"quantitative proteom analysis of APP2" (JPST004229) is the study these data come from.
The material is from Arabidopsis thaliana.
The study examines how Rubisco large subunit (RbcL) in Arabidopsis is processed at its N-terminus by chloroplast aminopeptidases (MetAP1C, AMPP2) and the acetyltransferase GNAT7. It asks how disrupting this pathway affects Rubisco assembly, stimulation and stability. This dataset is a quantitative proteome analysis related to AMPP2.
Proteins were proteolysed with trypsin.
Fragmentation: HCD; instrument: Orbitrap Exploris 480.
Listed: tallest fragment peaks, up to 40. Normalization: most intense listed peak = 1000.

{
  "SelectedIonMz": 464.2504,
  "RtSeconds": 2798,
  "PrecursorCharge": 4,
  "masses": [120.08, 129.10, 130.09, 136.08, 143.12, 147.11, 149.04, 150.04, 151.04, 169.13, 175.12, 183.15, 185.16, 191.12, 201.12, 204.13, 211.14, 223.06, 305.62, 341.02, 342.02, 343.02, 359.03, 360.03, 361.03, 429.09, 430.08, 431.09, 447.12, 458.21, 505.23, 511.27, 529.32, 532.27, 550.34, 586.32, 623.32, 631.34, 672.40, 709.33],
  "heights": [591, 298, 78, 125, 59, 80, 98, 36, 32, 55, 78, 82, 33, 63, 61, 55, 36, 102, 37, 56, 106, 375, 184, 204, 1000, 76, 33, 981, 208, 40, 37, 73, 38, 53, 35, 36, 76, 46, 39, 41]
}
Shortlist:
1) FKAEFPIFDKVDVNGK	90%
Formula: C88H132N20O24
Theoretical neutral mass: 1852.9723 Da
Share of listed intensity explained: 24%
Cleavages seen: 6 of 15
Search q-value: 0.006
Order not shown by the fragments: F1-F5, P6-I7, F8-K10, D12-N14
Annotation:
m/z 147.11: y1
m/z 204.13: y2
m/z 532.27: y5
m/z 631.34: y6
m/z 511.27: y9(2+)
m/z 623.32: b5
m/z 129.10: y1-H2O
m/z 130.09: y1-NH3
m/z 120.08: F immonium